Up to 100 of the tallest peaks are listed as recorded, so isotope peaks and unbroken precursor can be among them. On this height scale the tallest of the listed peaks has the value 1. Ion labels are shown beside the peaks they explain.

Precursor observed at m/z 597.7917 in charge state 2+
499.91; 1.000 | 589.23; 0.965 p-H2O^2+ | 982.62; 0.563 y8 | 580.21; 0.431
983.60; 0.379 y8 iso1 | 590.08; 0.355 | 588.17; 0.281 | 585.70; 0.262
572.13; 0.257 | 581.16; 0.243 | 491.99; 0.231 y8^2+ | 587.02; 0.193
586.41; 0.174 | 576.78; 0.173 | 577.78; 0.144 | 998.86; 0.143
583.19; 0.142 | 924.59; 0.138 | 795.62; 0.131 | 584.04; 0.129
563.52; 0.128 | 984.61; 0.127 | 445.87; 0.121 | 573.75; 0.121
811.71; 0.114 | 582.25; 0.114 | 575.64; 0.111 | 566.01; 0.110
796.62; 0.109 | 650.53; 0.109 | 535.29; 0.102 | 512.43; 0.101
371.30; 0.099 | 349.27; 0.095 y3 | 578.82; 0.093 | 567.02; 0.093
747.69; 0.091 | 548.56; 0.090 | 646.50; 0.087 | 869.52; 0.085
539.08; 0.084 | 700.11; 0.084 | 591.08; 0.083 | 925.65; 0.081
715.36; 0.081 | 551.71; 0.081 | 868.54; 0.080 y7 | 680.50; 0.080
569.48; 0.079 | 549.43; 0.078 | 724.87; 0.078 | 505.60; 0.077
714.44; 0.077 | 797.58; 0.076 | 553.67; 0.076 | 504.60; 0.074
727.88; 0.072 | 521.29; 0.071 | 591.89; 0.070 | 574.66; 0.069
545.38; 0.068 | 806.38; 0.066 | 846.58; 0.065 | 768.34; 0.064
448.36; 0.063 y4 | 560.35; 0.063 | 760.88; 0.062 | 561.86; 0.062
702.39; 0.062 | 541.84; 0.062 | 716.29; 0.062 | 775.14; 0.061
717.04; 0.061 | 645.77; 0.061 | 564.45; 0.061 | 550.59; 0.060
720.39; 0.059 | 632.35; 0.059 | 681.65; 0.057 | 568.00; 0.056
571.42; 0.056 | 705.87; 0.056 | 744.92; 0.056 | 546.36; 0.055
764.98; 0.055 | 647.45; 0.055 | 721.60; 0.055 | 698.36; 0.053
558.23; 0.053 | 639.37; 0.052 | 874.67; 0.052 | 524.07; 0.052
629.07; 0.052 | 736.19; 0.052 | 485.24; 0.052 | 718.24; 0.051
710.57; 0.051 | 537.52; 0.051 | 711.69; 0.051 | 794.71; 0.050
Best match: VINW[Dioxidation]SDVSSR
Est. probability: 90%
Next best: none
Molecular formula: C50H79N15O19
Precursor error: +1.0 ppm
Intensity explained: 19%
Bonds covered: 4 of 9
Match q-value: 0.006
Protein: Superoxide dismutase (SELMODRAFT_231474, D8RG13)
Taxon: Selaginella moellendorffii
Residues the ladder does not order: V1-I2, W4-D6, S8-R10

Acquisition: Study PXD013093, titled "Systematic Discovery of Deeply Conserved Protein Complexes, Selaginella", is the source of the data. Organism(s): Selaginella moellendorffii. The sample: run type: fraction series; material: green tissue; extract: native protein extract, size exclusion chromatography; fraction: SEC fraction 23. Digestion of the proteins employed trypsin. The experiment used Orbitrap Fusion Lumos as its mass spectrometer. Fragment tolerance: 0.5 m/z.